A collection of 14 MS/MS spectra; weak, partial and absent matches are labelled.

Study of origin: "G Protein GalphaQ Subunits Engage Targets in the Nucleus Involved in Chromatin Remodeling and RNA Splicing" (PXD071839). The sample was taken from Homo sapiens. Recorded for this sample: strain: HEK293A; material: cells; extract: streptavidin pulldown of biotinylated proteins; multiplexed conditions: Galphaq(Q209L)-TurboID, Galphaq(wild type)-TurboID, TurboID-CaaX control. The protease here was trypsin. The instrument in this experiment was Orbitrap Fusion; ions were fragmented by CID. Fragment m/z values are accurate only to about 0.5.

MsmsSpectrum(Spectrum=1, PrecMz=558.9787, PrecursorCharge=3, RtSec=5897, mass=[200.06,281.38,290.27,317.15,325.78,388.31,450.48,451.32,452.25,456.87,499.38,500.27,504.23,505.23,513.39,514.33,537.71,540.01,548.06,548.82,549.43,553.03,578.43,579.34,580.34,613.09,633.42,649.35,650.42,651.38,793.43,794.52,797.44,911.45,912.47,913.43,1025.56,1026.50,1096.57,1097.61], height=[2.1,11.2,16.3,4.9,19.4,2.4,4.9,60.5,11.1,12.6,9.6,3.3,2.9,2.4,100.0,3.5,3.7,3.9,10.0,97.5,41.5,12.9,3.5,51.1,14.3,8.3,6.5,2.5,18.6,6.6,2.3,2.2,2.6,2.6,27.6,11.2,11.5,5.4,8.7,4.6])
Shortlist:
- [TMTpro]-AQ[Deamidated]YEDIAQK[TMTpro] - 0.95
Identified fragments:
- b6²⁺, 513.39
- b7²⁺, 548.82
- y1, 451.32
- y2, 579.34
- b5, 912.47
- y3²⁺, 325.78
- y3, 650.42
- y2²⁺, 290.27
- y2 M+1, 580.34
- precursor-H2O³⁺, 553.03
- b5²⁺, 456.87
- b6, 1025.56
- b5 M+1, 913.43
- y1 M+1, 452.25
- b7, 1096.57
- b8²⁺, 613.09
- y3-NH3, 633.42
- b6 M+1, 1026.50
- b7 M+1, 1097.61
- b7-H2O²⁺, 540.01
- b4, 797.44

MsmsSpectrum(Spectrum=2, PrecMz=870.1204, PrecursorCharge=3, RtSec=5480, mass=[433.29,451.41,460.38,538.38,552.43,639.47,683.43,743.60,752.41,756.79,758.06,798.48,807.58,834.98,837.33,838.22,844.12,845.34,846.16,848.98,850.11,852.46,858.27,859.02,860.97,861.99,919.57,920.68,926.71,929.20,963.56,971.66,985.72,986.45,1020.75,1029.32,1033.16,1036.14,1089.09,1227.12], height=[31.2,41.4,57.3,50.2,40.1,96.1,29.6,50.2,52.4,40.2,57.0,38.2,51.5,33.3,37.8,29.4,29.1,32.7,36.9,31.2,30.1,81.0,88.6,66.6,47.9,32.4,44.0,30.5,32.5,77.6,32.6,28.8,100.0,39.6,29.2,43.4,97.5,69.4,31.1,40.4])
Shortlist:
- [TMTpro]-IQHN[Deamidated]GNC[Carbamidomethyl]QLNEENLSTK[TMTpro] - 0.65
- [TMTpro]-IQHNGN[Deamidated]C[Carbamidomethyl]QLNEENLSTK[TMTpro] - 0.10
- [TMTpro]-IQHNGNC[Carbamidomethyl]QLN[Deamidated]EENLSTK[TMTpro] - 0.10
- [TMTpro]-IQHNGNC[Carbamidomethyl]Q[Deamidated]LNEENLSTK[TMTpro] - 0.05
Identified fragments for the leading candidate:
- b14²⁺, 985.72
- y3, 639.47
- b13²⁺, 929.20
- y4, 752.41
- b11²⁺, 807.58
- b15²⁺, 1029.32
- y1, 451.41
- y2, 552.43
- b4, 798.48
- y14²⁺, 963.56
- b3, 683.43
- b15-NH3²⁺, 1020.75

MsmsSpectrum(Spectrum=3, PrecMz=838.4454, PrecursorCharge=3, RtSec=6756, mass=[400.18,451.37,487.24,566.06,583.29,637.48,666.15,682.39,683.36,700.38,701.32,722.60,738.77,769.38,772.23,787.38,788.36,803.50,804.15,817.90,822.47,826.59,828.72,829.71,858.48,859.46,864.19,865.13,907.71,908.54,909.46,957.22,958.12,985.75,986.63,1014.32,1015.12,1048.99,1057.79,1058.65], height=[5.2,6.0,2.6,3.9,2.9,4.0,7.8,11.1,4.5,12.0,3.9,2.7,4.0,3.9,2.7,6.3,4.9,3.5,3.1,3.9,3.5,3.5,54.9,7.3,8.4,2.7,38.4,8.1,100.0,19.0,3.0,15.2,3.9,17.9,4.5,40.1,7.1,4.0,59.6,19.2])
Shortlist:
- GGADVSGGVSAPDISLGEGHLSVK[TMTpro] - 0.99
Identified fragments:
- y15²⁺, 907.71
- y19²⁺, 1057.79
- y13²⁺, 828.72
- y18²⁺, 1014.32
- y14²⁺, 864.19
- y17²⁺, 985.75
- y16²⁺, 957.22
- b9, 700.38
- b9-H2O, 682.39
- b11, 858.48
- b10, 787.38
- y1, 451.37
- b5, 400.18
- y3, 637.48
- b9 M+1, 701.32
- b10-H2O, 769.38
- y11²⁺, 722.60
- b11 M+1, 859.46
- b6, 487.24

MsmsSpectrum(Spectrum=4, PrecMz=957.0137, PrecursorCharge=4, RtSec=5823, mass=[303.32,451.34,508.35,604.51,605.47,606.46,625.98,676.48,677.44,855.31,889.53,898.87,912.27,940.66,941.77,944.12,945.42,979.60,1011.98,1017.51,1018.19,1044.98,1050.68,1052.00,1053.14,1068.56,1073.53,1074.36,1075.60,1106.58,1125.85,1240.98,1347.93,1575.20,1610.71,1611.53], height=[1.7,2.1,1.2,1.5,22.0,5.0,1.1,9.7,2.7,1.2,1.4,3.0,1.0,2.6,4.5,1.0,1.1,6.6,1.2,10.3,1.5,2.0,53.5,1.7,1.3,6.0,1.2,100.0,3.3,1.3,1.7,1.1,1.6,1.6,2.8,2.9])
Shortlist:
- [TMTpro]-N[Deamidated]HK[TMTpro]EEM[Oxidation]SQLTGQNSGDVNVEINVAPGK[TMTpro] - 0.25
- [TMTpro]-NHK[TMTpro]EEM[Oxidation]SQLTGQNSGDVNVEINVAPGK[TMTpro] with an M+1 precursor - 0.20
- [TMTpro]-NHK[TMTpro]EEM[Oxidation]SQLTGQN[Deamidated]SGDVNVEINVAPGK[TMTpro] - 0.10
- [TMTpro]-NHK[TMTpro]EEM[Oxidation]SQ[Deamidated]LTGQNSGDVNVEINVAPGK[TMTpro] - 0.10
- none of these - 0.35
Identified fragments for the leading candidate:
- b24³⁺, 1074.36
- b23³⁺, 1050.68
- y3, 605.47
- b22³⁺, 1017.51
- y4, 676.48
- b21³⁺, 979.60
- y3 M+1, 606.46
- b19³⁺, 898.87
- b24²⁺, 1610.71
- y4 M+1, 677.44
- y1, 451.34

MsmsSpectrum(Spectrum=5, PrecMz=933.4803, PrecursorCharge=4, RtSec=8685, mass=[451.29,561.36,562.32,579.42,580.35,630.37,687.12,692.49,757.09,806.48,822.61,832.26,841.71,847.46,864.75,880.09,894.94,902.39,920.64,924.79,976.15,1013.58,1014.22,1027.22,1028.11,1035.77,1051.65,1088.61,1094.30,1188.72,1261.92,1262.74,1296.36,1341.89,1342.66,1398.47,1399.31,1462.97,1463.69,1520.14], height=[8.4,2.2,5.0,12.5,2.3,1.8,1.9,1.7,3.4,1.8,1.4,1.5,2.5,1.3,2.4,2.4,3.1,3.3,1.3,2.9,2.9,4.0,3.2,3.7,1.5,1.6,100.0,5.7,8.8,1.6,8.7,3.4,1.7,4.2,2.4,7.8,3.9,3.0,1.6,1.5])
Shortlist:
- [TMTpro]-HNQVESIFLSAIDMYGHQFC[Carbamidomethyl]IENLQK[TMTpro] with an M+1 precursor - 0.55
- [TMTpro]-HNQVESIFLSAIDMYGHQ[Deamidated]FC[Carbamidomethyl]IENLQK[TMTpro] - 0.30
- [TMTpro]-HN[Deamidated]QVESIFLSAIDMYGHQFC[Carbamidomethyl]IENLQK[TMTpro] - 0.10
Identified fragments for the leading candidate:
- b24³⁺, 1051.65
- y2, 579.42
- b25³⁺, 1094.30
- b19²⁺, 1261.92
- y1, 451.29
- b21²⁺, 1398.47
- y2-NH3, 562.32
- b20²⁺, 1341.89
- b15²⁺, 1027.22
- b20³⁺, 894.94
- b22²⁺, 1462.97
- b19³⁺, 841.71
- b13²⁺, 880.09
- y2 M+1, 580.35
- y2-H2O, 561.36
- y3, 692.49

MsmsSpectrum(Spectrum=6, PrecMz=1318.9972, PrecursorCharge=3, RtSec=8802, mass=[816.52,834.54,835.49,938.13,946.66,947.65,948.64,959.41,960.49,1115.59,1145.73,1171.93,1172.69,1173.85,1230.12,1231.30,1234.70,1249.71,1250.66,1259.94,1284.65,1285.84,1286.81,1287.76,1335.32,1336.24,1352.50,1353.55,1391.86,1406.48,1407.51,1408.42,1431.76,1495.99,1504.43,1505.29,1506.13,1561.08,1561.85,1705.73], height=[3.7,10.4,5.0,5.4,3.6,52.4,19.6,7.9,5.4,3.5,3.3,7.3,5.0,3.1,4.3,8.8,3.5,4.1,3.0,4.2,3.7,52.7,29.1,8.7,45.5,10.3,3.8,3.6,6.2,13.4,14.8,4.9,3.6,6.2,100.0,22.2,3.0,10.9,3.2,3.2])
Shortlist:
- [TMTpro]-DITTVIPQIPPDNANIIEC[Carbamidomethyl]IDN[Deamidated]SGVYTNEYGGR with an M+1 precursor - 0.30
- [TMTpro]-DITTVIPQIPPDN[Deamidated]ANIIEC[Carbamidomethyl]IDNSGVYTNEYGGR with an M+1 precursor - 0.25
- [TMTpro]-DITTVIPQIPPDNAN[Deamidated]IIEC[Carbamidomethyl]IDNSGVYTNEYGGR with an M+1 precursor - 0.25
- [TMTpro]-DITTVIPQIPPDNANIIEC[Carbamidomethyl]IDNSGVYTN[Deamidated]EYGGR with an M+1 precursor - 0.05
Identified fragments for the leading candidate:
- y27²⁺, 1504.43
- b9, 1285.84
- b6, 947.65
- y24²⁺, 1335.32
- b6 M+1, 948.64
- y28²⁺, 1561.08
- b5, 834.54
- y8, 959.41
- y25²⁺, 1391.86
- y8 M+1, 960.49
- b5 M+1, 835.49
- b5-H2O, 816.52
- y10, 1115.59
- y15, 1705.73

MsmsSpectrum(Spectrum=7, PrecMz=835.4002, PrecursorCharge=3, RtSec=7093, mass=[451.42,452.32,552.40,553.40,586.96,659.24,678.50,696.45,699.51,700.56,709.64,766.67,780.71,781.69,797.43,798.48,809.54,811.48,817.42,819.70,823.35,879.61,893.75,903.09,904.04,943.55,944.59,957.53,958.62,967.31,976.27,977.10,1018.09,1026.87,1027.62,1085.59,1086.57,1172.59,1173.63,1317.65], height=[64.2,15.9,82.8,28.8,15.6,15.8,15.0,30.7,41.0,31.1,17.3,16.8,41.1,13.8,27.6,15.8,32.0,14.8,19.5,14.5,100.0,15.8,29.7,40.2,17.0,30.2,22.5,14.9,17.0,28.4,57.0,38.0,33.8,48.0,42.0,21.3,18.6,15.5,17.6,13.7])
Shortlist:
- [TMTpro]-GGGGYTC[Carbamidomethyl]Q[Deamidated]SGSGWDEFTK[TMTpro] with an M+1 precursor - 0.85
- none of these - 0.15
Identified fragments:
- y2, 552.40
- y1, 451.42
- b16²⁺, 976.27
- b17²⁺, 1026.87
- b13²⁺, 780.71
- y3, 699.51
- b15²⁺, 903.09
- b17-H2O²⁺, 1018.09
- b5, 696.45
- y5, 943.55
- y2 M+1, 553.40
- b6, 797.43
- y5 M+1, 944.59
- b9, 1173.63
- y10²⁺, 709.64
- y1 M+1, 452.32
- b11²⁺, 659.24
- b6 M+1, 798.48
- b5-H2O, 678.50
- b7, 957.53
- y4-NH3, 811.48
- b11, 1317.65

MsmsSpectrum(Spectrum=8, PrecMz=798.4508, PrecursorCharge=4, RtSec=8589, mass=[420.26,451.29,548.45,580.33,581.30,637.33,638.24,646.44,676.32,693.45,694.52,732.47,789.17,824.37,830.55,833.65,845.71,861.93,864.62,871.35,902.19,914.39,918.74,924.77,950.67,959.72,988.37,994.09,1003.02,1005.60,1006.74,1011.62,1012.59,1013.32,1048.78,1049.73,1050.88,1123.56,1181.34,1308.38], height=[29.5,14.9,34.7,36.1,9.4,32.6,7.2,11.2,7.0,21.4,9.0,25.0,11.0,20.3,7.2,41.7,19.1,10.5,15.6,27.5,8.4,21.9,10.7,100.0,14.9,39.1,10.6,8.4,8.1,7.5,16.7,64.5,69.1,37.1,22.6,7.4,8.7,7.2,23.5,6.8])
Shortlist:
- [TMTpro]-N[Deamidated]GWK[TMTpro]PVGDLLIDSLQDHIEK[TMTpro] - 0.98
Identified fragments:
- y19³⁺, 924.77
- b17³⁺, 833.65
- b12²⁺, 959.72
- y2, 580.33
- b4²⁺, 548.45
- y8²⁺, 637.33
- b1, 420.26
- b18³⁺, 871.35
- b8²⁺, 732.47
- b16²⁺, 1181.34
- y16²⁺, 1048.78
- b19³⁺, 914.39
- y3, 693.45
- b10²⁺, 845.71
- y12²⁺, 864.62
- y14²⁺ or b12-H2O²⁺, 950.67
- y1, 451.29
- b6²⁺ or b3-NH3, 646.44
- b9²⁺, 789.17
- y2 M+1, 581.30
- y3 M+1, 694.52
- b14-H2O²⁺, 1050.88
- b13-H2O²⁺, 994.09
- b11²⁺, 902.19
- b13²⁺, 1003.02
- y4, 830.55
- b15²⁺, 1123.56
- y3-NH3, 676.32

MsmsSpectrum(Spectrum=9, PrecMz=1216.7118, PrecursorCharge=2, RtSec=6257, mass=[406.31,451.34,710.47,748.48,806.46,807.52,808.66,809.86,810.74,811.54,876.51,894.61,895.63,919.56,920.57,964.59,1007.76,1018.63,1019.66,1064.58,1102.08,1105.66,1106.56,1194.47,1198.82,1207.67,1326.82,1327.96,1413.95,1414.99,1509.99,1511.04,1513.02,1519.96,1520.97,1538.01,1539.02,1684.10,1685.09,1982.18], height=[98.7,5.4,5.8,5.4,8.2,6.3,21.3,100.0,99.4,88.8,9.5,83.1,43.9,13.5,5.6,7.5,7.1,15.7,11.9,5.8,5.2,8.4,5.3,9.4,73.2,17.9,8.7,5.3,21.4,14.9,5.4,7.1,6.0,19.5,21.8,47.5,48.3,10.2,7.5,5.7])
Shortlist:
- [TMTpro]-LSGWGNVSK[TMTpro]PSGTTK[TMTpro] with an M+1 precursor - 0.98
Identified fragments:
- y6, 894.61
- b9 M+1, 1539.02
- b9, 1538.01
- y6 M+1, 895.63
- b9-NH3, 1520.97
- y8, 1413.95
- b9-H2O, 1519.96
- b7, 1018.63
- y8 M+1, 1414.99
- b6, 919.56
- b7 M+1, 1019.66
- y11, 1684.10
- y6-H2O, 876.51
- y7, 1326.82
- b8, 1105.66
- y11 M+1, 1685.09
- y14²⁺, 1007.76
- y9, 1513.02
- y4, 710.47
- b6 M+1, 920.57
- y1, 451.34
- b4, 748.48
- a9, 1509.99
- y7 M+1, 1327.96
- b8 M+1, 1106.56

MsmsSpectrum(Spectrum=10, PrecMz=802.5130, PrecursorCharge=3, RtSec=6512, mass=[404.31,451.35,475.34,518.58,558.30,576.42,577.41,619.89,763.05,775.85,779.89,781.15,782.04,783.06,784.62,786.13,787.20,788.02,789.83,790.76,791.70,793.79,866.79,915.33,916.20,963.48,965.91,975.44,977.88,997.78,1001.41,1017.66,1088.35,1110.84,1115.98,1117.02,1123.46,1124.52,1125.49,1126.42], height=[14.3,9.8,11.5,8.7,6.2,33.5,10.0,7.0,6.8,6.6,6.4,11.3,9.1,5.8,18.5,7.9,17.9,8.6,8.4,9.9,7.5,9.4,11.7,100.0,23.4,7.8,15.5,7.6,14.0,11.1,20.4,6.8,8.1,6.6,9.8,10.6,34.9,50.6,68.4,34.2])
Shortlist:
- [TMTpro]-VATPPPSVLQLNK[TMTpro]K[TMTpro] with an M+1 precursor - 0.98
Identified fragments:
- y11²⁺, 915.33
- b3, 576.42
- y13²⁺, 1001.41
- y12²⁺, 965.91
- b1, 404.31
- b13²⁺, 977.88
- y10²⁺, 866.79
- b2, 475.34
- y3, 997.78
- b3 M+1, 577.41
- y1, 451.35
- b8-H2O²⁺, 518.58
- y5²⁺, 619.89
- y4, 1110.84
- b3-H2O, 558.30

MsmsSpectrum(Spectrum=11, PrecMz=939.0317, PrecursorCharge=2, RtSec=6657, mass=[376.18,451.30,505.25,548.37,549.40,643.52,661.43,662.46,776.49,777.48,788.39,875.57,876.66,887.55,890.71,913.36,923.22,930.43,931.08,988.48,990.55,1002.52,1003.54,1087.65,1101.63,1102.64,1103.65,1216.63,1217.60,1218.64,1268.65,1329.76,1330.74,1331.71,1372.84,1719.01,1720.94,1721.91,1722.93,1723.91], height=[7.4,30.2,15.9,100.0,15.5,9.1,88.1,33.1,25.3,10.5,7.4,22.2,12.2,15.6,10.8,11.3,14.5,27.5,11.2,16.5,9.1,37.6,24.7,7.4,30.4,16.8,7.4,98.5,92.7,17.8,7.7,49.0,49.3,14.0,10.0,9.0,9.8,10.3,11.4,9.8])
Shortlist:
- [TMTpro]-AEGPEVDVN[Deamidated]LPK[TMTpro] - 0.99
Identified fragments:
- y2, 548.37
- b9, 1216.63
- b9 M+1, 1217.60
- y3, 661.43
- b10 M+1, 1330.74
- b10, 1329.76
- b7, 1002.52
- y3 M+1, 662.46
- b8, 1101.63
- y1, 451.30
- y4, 776.49
- b7 M+1, 1003.54
- y5, 875.57
- b8 M+1, 1102.64
- b2, 505.25
- b6, 887.55
- y2 M+1, 549.40
- y5 M+1, 876.66
- y4 M+1, 777.48
- y10, 1372.84
- y3-H2O, 643.52
- y6, 990.55
- b5, 788.39
- b1, 376.18

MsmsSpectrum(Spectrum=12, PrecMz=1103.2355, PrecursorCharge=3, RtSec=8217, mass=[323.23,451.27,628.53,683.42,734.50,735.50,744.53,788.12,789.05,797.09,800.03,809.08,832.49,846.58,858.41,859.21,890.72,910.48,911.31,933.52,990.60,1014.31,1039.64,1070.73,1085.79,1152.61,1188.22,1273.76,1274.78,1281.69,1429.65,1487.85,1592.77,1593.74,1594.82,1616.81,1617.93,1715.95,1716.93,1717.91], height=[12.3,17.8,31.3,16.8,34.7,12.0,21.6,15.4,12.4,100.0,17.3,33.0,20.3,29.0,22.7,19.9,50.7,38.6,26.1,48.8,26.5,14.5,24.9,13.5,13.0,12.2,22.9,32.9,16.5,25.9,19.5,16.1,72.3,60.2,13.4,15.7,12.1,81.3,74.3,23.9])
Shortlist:
- [TMTpro]-LEGDLTGPSVDVEVPDVELEC[Carbamidomethyl]P[Oxidation]DAK[TMTpro] - 0.70
- none of these - 0.30
Identified fragments:
- y11²⁺, 797.09
- b14, 1715.95
- b14 M+1, 1716.93
- y11, 1592.77
- y11 M+1, 1593.74
- b6, 933.52
- y5, 910.48
- b13²⁺, 809.08
- b10, 1273.76
- y12²⁺, 846.58
- b7, 990.60
- y5 M+1, 911.31
- y8, 1281.69
- y6, 1039.64
- y19²⁺, 1188.22
- b14²⁺, 858.41
- b12²⁺, 744.53
- b5, 832.49
- b24²⁺, 1429.65
- y1, 451.27
- b13-H2O²⁺, 800.03
- b10 M+1, 1274.78
- b12, 1487.85
- b13, 1616.81
- b17²⁺, 1014.31
- y7, 1152.61
- b13 M+1, 1617.93

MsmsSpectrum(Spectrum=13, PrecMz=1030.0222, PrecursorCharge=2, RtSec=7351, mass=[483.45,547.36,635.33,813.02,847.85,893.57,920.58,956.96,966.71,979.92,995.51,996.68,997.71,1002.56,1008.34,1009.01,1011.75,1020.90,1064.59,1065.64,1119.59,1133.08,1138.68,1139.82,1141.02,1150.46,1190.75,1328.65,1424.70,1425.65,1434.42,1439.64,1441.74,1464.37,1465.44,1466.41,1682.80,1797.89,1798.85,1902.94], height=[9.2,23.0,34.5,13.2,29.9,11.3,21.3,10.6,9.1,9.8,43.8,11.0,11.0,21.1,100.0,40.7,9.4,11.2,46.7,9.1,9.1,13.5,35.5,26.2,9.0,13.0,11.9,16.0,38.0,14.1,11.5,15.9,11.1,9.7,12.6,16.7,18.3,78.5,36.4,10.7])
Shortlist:
- [TMTpro]-NTDGSTDYGILQIN[Deamidated]SR - 0.80
- none of these - 0.20
Identified fragments:
- b14, 1797.89
- y9, 1064.59
- b7, 995.51
- y13, 1424.70
- b14 M+1, 1798.85
- b3, 635.33
- b13, 1682.80
- b10, 1328.65
- y13 M+1, 1425.65
- precursor-H2O²⁺, 1020.90
- b11, 1441.74
- b7 M+1, 996.68
- y9 M+1, 1065.64

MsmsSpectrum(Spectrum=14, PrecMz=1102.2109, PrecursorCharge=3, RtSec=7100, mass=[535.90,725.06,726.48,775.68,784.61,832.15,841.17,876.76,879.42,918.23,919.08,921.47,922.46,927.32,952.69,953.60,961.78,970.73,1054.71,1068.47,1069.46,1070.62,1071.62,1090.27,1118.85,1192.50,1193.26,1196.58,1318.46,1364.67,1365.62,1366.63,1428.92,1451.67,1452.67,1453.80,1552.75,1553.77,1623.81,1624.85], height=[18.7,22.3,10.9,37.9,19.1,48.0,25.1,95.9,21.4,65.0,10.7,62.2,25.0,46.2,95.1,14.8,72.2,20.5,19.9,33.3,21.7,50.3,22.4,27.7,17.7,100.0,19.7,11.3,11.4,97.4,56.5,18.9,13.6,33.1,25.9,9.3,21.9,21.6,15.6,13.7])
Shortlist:
- [TMTpro]-GEHTQNVPLSVTLATSPAQFPC[Carbamidomethyl]TDGTDR with an M+1 precursor - 0.70
- [TMTpro]-GEHTQN[Deamidated]VPLSVTLATSPAQFPC[Carbamidomethyl]TDGTDR - 0.10
- none of these - 0.20
Identified fragments for the leading candidate:
- b20²⁺, 1192.50
- y12, 1364.67
- b14²⁺, 876.76
- b16-H2O²⁺, 961.78
- b15-H2O²⁺, 918.23
- y8, 921.47
- y12 M+1, 1365.62
- b7, 1070.62
- b15²⁺, 927.32
- y9, 1068.47
- y13, 1451.67
- y13 M+1, 1452.67
- b13²⁺, 841.17
- y8 M+1, 922.46
- b7 M+1, 1071.62
- y14, 1552.75
- y9 M+1, 1069.46
- y14 M+1, 1553.77
- b16²⁺, 970.73
- b18²⁺, 1054.71
- b12²⁺, 784.61
- b7²⁺, 535.90
- b19²⁺, 1118.85
- y15, 1623.81
- y15 M+1, 1624.85
- b24²⁺, 1428.92
- y10, 1196.58
- y13²⁺, 726.48